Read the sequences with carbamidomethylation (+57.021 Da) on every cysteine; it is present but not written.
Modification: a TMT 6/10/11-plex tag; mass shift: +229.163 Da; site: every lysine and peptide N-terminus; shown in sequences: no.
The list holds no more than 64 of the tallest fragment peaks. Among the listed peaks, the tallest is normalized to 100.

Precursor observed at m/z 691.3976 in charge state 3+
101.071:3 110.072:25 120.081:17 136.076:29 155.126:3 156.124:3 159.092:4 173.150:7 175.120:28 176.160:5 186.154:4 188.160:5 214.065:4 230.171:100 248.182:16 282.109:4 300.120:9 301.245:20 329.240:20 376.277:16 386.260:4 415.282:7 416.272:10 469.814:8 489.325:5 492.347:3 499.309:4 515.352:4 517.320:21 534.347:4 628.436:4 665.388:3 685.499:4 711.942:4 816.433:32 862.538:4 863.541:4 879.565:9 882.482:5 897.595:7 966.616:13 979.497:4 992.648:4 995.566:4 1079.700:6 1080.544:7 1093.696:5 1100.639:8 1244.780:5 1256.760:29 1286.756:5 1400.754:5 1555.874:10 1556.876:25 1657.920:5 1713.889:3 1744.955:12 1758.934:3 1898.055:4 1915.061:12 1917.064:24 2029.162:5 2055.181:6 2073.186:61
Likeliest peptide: VSTPSDYTLSFLKR, 99%
Chemical formula: C89[13C]8H156N20[15N]2O27
Monoisotopic mass: 2071.1719 Da
Precursor mass error: -0.5 ppm
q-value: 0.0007
Protein: Menin (MEN1, O00255)
Protein positions: 592-605
Organism: Homo sapiens
Peak identities:
175.120 → y1
879.565 → y5
992.648 → y6
1093.696 → y7
1256.760 → y8
1555.874 → y11
329.240 → b1
416.272 → b2
517.320 → b3
816.433 → b6
979.497 → b7
1080.544 → b8
515.352 → y2-NH3
628.436 → y3-NH3
862.538 → y5-NH3
499.309 → b3-H2O
301.245 → a1
489.325 → a3
282.109 → int. PSD-H2O
300.120 → int. PSD
120.081 → Imm-F
136.076 → Imm-Y
230.171 → tag ion
863.541 → y5-NH3 M+1

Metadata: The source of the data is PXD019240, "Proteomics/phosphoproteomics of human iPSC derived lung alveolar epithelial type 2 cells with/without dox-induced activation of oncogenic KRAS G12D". Source organism: Homo sapiens. Sample conditions: strain: iPSC line with NKX2-1 GFP and SFTPC tdTomato reporters; material: iPSC-derived alveolar epithelial type 2 cells; genotype: doxycycline-inducible KRAS G12D in AAVS1; extract: whole proteome; tmt mix: doxycycline vs vehicle. Digestion was done with trypsin. Measured on Q Exactive HF-X. Fragments with a clear isotope pattern were recalculated as singly charged ions.